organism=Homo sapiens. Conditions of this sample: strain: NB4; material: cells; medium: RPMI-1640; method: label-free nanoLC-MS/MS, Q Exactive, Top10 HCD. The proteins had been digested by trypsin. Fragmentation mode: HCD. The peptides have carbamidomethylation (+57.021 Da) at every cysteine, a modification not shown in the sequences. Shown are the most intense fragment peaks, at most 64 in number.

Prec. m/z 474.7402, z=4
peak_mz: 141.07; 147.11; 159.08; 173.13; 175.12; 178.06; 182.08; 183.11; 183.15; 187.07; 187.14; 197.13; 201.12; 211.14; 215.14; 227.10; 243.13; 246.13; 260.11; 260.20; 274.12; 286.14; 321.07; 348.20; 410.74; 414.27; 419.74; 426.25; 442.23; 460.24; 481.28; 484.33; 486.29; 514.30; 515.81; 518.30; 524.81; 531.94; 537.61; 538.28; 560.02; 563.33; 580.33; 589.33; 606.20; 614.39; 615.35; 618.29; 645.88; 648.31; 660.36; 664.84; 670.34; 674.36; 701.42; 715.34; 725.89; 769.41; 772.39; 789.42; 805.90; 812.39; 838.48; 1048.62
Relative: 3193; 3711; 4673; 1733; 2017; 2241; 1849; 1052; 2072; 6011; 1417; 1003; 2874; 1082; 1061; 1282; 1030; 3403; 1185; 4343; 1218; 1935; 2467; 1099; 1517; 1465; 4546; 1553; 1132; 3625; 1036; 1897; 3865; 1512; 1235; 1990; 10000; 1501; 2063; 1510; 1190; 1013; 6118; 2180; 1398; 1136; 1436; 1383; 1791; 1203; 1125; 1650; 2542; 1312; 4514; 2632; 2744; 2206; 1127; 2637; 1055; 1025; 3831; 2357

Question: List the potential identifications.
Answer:
#1 GEVCCIEPLHSKPELK [0.99]

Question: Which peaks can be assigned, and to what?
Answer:
mz,ion
147.11,y1
159.08,a2
183.15,PL-28 internal
187.07,b2
211.14,PL internal
215.14,IE-28 internal
227.10,EP internal
243.13,IE internal
246.13,CI-28 internal
260.11,VC internal
260.20,y2
274.12,CI internal
286.14,b3
321.07,CC internal
348.20,PLH internal
410.74,y7-18^2+
419.74,y7^2+
442.23,SKPE internal
486.29,y4
515.81,y9-18^2+
524.81,y9^2+
537.61,y13^3+
563.33,PLHSK internal
580.33,y10-18^2+
589.33,y10^2+
606.20,b5
614.39,y5
645.88,y11^2+
701.42,y6
725.89,y12^2+
805.90,y13^2+
838.48,y7
1048.62,y9